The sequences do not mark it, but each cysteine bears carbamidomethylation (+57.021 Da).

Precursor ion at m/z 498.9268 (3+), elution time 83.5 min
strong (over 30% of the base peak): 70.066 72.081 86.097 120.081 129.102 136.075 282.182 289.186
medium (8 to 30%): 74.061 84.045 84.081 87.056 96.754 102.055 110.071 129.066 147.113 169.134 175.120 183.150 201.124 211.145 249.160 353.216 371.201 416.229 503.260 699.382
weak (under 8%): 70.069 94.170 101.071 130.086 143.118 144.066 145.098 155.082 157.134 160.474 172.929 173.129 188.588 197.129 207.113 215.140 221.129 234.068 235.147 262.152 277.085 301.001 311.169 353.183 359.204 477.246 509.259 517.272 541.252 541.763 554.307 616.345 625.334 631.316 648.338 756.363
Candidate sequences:
- RSGTTLTFNTGPSR: 0.99
PTMs: none
Elemental formula: C62H103N21O22
Calculated monoisotopic mass: 1493.7587 Da
Precursor mass error: -0.1 ppm
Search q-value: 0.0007
Protein: MAM domain-containing protein (TRIADDRAFT_59475, B3S5U1)
Position in protein: 1298-1311
Ions assigned:
mz,ion
175.120,y1
262.152,y2
359.204,y3
416.229,y4
517.272,y5
631.316,y6
503.260,b5
616.345,b6
699.382,b7-H2O
70.066,imm(P)
74.061,imm(T)
86.097,imm(L/I)
87.056,imm(N)
120.081,imm(F)

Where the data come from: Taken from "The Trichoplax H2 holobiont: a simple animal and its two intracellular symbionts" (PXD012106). Sampled organism(s): Trichoplax sp. H2. Experimental condition: material: whole animals. Proteins were digested with trypsin. The spectra come from Q Exactive, and fragmentation was by HCD.